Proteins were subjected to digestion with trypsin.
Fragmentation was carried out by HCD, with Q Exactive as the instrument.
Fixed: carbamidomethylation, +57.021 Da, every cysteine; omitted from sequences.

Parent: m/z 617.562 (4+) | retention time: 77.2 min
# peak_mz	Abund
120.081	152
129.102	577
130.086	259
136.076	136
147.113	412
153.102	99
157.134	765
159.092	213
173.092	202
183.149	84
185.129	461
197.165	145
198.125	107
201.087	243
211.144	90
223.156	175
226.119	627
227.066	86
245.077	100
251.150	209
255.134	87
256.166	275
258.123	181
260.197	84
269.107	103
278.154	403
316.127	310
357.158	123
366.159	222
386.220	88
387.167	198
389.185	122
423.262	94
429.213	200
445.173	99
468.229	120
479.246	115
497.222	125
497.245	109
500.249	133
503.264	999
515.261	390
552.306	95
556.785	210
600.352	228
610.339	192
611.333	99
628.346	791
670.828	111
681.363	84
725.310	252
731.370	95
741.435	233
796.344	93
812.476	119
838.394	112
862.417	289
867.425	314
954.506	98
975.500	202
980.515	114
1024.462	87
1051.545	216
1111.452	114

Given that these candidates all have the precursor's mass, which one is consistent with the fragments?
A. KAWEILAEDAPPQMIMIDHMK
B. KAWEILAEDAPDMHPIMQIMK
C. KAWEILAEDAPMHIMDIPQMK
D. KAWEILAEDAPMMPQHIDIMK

Choice C (KAWEILAEDAPMHIMDIPQMK). Compare the matched b and y ions: 8 for A, 8 for B, 13 for C and 9 for D.

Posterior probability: 99%
Peak annotations:
  129.102 y1-H2O+
  130.086 y1-NH3+
  147.113 y1+
  159.092 immonium W
  278.154 y2+
  357.158 internal PQM
  366.159 internal PMH
  386.220 b3+
  387.167 internal AWE
  389.185 y3-NH3+
  429.213 internal WEI
  479.246 y8-H2O++
  497.222 internal HIMD
  497.245 b4-H2O+
  500.249 internal AWEI
  503.264 y4+
  515.261 b4+
  556.785 y9++
  600.352 a5+
  610.339 b5-H2O+
  628.346 b5+
  670.828 y11++
  725.310 internal PMHIMD
  731.370 y6+
  741.435 b6+
  812.476 b7+
  862.417 y7+
  975.500 y8+